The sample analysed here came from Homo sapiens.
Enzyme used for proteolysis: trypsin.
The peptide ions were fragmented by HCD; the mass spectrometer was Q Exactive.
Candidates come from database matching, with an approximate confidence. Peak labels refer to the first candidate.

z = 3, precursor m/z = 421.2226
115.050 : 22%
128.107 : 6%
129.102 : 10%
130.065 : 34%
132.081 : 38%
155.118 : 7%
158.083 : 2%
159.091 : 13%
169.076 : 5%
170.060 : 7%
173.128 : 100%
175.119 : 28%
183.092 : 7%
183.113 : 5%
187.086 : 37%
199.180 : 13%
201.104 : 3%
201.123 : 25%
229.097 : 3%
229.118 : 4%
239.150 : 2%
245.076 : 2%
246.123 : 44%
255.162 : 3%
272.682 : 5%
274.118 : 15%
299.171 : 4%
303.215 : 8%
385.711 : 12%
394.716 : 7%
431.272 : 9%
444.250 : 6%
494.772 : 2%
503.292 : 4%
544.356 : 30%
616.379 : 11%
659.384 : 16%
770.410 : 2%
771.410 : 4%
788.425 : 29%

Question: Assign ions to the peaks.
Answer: {"a2": 246.12, "y4": 544.36, "y6": 788.43, "y1": 175.12, "y5": 659.38, "b2": 274.12, "Imm-W": 159.09, "y6-H2O++": 385.71, "y3": 431.27, "y2": 303.22, "y6++": 394.72, "y7++": 444.25, "y4++": 272.68, "y8++": 494.77, "y6-H2O": 770.41}

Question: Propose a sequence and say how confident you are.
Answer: SWTVEDLQKR [99%]